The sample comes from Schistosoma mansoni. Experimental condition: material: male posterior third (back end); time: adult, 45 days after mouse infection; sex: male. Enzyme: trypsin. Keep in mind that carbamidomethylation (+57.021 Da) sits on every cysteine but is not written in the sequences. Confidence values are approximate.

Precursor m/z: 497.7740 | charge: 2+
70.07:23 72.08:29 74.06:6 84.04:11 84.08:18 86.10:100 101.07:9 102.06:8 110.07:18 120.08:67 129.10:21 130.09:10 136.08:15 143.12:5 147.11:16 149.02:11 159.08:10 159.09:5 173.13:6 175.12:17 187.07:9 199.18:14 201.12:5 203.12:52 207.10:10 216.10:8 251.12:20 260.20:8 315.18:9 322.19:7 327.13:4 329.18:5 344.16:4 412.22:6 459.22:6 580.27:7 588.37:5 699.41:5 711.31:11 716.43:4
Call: FMQTNILK - confident, 99%
PTMs: none | Molecular formula: C45H75N11O12S | Calculated monoisotopic mass: 993.5317 Da | Error: +1.7 ppm | Backbone bonds with an ion: 4 of 7 | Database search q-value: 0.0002 | Measured neutral mass: 993.533 Da | Stretches of unproven order: F1-M2, T4-I6
Fragment matches: 74.06: Imm-T | 84.04: Imm-Q-NH3 | 84.08: Imm-K-NH3 | 86.10: Imm-L/I | 101.07: Imm-Q | 120.08: Imm-F | 129.10: y1-H2O | 130.09: y1-NH3 | 147.11: y1 | 251.12: a2 | 260.20: y2 | 329.18: int(TNI) | 344.16: int(QTN) | 588.37: y5 | 699.41: y6-NH3 | 716.43: y6